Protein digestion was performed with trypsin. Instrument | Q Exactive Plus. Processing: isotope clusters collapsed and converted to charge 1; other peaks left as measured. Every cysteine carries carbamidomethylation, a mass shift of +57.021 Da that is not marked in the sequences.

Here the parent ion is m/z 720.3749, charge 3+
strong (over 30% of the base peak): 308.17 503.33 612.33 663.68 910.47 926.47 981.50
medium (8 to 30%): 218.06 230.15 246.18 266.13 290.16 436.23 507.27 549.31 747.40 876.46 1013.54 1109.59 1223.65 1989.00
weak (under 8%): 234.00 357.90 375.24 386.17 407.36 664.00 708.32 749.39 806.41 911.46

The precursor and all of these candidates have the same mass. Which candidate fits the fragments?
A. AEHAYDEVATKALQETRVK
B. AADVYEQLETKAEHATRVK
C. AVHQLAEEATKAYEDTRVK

C
b and y ions that find a matching peak: 2 for A, 2 for B and 12 for C.

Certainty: 0.99
Assigned peaks: 230.15 internal TK | 246.18 y2+ | 266.13 internal HQ | 290.16 b3-H2O+ | 308.17 b3+ | 436.23 b4+ | 503.33 y4+ | 549.31 b5+ | 663.68 y17+++ | 747.40 y6+ | 749.39 b7+ | 910.47 y7+ | 926.47 y16++ | 981.50 y8+ | 1109.59 y9+ | 1989.00 y17+